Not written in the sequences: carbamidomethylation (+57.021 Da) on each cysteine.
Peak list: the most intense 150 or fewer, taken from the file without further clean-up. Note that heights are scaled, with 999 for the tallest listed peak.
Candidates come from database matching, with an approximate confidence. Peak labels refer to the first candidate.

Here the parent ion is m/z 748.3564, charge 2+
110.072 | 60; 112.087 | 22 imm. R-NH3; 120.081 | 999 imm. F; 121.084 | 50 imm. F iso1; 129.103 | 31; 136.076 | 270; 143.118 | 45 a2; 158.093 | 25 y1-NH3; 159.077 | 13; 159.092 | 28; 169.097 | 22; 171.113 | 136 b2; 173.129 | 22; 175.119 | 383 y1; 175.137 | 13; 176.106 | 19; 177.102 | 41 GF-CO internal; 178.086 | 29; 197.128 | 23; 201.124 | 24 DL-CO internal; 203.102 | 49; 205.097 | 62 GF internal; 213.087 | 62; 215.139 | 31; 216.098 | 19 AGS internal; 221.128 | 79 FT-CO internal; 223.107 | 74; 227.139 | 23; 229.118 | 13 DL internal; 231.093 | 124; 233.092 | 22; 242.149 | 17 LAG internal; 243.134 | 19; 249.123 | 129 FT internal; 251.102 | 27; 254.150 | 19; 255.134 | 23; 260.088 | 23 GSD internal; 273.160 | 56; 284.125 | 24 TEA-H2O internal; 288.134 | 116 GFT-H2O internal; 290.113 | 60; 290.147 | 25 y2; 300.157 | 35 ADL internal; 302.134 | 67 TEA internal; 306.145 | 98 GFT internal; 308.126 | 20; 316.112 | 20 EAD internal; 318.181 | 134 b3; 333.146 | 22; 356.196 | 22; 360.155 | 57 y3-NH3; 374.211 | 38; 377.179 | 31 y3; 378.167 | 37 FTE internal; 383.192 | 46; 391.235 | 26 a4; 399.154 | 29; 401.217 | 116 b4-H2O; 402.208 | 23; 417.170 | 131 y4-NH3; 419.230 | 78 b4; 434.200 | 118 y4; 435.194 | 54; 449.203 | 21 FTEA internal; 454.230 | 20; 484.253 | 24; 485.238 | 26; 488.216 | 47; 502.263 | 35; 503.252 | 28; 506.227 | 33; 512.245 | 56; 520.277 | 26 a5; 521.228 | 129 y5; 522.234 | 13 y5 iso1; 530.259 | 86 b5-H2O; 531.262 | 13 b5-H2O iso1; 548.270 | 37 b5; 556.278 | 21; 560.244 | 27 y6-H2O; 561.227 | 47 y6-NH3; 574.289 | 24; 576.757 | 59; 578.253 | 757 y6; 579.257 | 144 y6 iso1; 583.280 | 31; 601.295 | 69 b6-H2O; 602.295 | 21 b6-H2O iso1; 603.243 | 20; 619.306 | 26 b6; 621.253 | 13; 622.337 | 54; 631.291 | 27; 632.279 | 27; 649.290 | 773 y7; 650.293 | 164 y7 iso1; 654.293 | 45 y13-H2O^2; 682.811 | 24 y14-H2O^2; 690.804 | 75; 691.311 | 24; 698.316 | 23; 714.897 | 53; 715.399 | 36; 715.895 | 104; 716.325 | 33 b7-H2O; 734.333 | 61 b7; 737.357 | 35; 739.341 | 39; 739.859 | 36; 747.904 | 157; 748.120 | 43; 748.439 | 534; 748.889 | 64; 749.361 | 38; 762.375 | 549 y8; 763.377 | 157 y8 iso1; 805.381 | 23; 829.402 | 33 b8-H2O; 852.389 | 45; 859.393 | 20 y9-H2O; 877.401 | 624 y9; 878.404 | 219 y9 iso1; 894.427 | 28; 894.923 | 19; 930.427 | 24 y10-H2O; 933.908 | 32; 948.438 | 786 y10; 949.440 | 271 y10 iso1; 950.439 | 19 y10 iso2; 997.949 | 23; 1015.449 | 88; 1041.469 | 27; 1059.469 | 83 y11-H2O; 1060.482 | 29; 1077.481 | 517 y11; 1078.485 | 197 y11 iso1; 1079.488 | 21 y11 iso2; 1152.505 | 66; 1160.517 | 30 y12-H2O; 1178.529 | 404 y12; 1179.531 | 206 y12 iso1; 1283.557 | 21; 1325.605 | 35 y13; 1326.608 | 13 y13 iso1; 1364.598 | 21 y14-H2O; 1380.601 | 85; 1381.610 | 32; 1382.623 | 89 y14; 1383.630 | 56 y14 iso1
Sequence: LGFTEADLAGSGSDR
Certainty: high
Next best: nothing close
Calculated mass: 1494.6951 Da | Explained intensity: 73% | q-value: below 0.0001 | Protein's organism: Frankia alni | Measured neutral mass: 1494.698 Da | Order taken from the database: none

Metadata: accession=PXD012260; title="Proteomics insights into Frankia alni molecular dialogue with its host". Biological source: Frankia alni ACN14a. Experimental condition: strain: ACN14a. Peptides were produced with trypsin as the protease. For these measurements the instrument was Q Exactive.